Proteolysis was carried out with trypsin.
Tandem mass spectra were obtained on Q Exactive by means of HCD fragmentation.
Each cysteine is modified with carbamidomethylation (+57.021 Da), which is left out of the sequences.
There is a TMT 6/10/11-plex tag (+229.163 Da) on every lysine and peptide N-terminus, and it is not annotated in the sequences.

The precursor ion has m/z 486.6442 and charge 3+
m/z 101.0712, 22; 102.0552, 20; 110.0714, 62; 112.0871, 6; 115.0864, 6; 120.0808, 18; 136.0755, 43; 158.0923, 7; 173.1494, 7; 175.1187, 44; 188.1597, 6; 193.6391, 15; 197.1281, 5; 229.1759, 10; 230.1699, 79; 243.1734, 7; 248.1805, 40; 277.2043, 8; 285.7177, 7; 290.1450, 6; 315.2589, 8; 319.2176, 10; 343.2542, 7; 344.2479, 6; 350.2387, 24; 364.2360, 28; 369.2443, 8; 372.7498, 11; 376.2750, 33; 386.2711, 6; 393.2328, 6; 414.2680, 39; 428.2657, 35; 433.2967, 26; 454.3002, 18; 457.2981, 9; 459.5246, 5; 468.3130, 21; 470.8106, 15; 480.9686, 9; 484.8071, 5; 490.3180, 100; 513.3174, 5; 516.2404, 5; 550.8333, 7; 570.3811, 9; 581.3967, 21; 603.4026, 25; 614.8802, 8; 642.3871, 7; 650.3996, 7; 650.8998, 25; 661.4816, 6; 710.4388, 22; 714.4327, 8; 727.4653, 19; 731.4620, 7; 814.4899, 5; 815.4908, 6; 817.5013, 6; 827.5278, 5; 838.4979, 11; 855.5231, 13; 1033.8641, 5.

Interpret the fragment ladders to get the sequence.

Precursor (3+) at m/z 486.6442: neutral mass 1456.911 Da.

The y series is read from the C-terminus and starts from water plus a proton (19.018):
y1 376.2750: +357.2572 = K(+229.16)
y2 433.2967: +57.0217 = G
y3 490.3180: +57.0213 = G
y4 603.4026: +113.0846 = L/I
y5 731.4620: +128.0594 = Q
Gap between the last y ion and the whole peptide (MH+): 726.46 = a stretch that the mass alone does not identify

Here is the b series, read from the N-terminus and starting from a proton (1.007):
b1 386.2711: +385.2638 = R with the terminal +229.16
b 727.4653: +341.1942 = a stretch that the mass alone does not identify
b 855.5231: +128.0578 = Q

The steps fix R<gap 341.1942>QLGGK, where a mass stands for residues that they leave open. L is written for L/I.

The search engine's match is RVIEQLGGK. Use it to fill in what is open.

341.1942 = VIE (calculated 341.195)
The peptide's calculated mass is 1456.913 Da.

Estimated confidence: almost certain
Interpreted peaks:
101.0712 imm. Q
102.0552 imm. E
112.0871 imm. R-NH3
193.6391 b_1++
230.1699 intact tag
243.1734 b_2++
364.2360 b_4++
376.2750 y_1
386.2711 b_1
428.2657 b_5++
433.2967 y_2
468.3130 b_2-NH3
480.9686 parent-NH3+++
484.8071 b_6++
490.3180 y_3
513.3174 b_7++
581.3967 b_3-NH3
603.4026 y_4
710.4388 b_4-NH3
714.4327 y_5-NH3
727.4653 b_4
731.4620 y_5
827.5278 a_5
838.4979 b_5-NH3
855.5231 b_5